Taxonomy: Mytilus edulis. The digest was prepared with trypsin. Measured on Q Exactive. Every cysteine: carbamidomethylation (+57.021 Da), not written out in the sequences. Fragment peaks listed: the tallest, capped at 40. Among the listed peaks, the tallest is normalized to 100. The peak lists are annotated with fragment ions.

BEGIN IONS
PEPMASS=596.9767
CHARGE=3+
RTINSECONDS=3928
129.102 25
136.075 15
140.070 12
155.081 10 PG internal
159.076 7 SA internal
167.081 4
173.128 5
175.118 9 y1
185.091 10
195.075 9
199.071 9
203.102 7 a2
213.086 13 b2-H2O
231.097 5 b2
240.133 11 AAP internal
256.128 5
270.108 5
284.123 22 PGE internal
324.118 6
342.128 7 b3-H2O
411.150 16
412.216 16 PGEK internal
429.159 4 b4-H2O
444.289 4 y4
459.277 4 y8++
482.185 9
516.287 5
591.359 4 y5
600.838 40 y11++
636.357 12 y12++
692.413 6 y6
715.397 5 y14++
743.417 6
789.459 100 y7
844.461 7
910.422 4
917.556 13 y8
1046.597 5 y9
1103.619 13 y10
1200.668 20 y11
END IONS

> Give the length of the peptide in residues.
Peptide length = 17 residues.

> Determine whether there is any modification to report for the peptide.
Modifications to report: none.

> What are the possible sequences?
ETESAAPGEKPTFLGVR (prob. 99%)

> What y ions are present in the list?
y1, y4, y5, y6, y7, y8, y9, y10, y11, y12 and y14.

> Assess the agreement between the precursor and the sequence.
Computed m/z 596.9757, giving +1.6 ppm error.

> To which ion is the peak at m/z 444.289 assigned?
The annotation at m/z 444.289 is y4, which stands for the last 4 residues (LGVR), charge 1+.

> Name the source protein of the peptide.
Anion exchange protein (MEDL_56177, A0A8S3UE37), residues 877 to 893 (not unique: other genes encoding it, 1).